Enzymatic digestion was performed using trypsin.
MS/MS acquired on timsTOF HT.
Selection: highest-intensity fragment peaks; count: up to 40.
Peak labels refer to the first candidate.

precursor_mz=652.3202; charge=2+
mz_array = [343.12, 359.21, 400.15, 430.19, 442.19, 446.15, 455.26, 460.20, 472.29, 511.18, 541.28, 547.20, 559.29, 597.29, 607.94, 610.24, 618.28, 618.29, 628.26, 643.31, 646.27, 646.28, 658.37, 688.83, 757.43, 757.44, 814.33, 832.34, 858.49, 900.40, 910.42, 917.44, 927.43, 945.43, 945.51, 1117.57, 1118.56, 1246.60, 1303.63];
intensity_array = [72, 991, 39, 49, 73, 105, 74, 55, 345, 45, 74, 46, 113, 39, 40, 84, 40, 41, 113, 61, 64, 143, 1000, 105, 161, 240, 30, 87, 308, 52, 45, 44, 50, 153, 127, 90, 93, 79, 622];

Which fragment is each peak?
  359.21 y3
  472.29 y4
  658.37 y5
  757.44 y6
  858.49 y7
  945.51 y8
  1117.57 y10
  559.29 y10 2+
  1246.60 y11
  446.15 b5
  547.20 b6
  646.27 b7
  832.34 b8
  945.43 b9
  455.26 y4-NH3
  628.26 b7-H2O
  814.33 b8-H2O
  927.43 b9-H2O
  618.28 a7
  917.44 a9
  643.31 precursor-H2O 2+
  1303.63 precursor

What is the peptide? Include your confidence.
GEN(deam)GSTVWIPSR, 0.95